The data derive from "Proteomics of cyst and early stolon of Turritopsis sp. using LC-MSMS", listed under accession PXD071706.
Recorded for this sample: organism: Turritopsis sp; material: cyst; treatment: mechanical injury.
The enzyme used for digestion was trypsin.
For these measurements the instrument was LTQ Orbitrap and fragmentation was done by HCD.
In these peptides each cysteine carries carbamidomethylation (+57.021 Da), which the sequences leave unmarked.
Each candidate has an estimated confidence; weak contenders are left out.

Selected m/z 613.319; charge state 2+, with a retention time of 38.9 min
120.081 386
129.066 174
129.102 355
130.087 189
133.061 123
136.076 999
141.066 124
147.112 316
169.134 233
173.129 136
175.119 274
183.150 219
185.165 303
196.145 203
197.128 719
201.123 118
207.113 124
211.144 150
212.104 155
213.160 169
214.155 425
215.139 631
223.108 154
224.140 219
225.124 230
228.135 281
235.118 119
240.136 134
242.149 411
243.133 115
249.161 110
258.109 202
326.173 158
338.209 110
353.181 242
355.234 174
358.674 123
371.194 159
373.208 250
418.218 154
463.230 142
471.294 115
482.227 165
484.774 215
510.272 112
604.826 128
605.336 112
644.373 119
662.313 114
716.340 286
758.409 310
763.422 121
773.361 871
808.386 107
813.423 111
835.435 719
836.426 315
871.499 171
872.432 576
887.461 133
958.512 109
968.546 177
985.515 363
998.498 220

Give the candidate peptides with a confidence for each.
VQYPVEHPEK
Match confidence: 0.98

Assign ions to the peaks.
mz,ion
129.102,y1-H2O
130.087,y1-NH3
136.076,Imm-Y
147.112,y1
228.135,b2
326.173,internal PVE
373.208,y3
418.218,y7++
463.230,internal PVEH
510.272,y4
835.435,y7
998.498,y8

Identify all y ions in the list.
y1, y3, y4, y7 and y8.

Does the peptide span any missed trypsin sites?
None.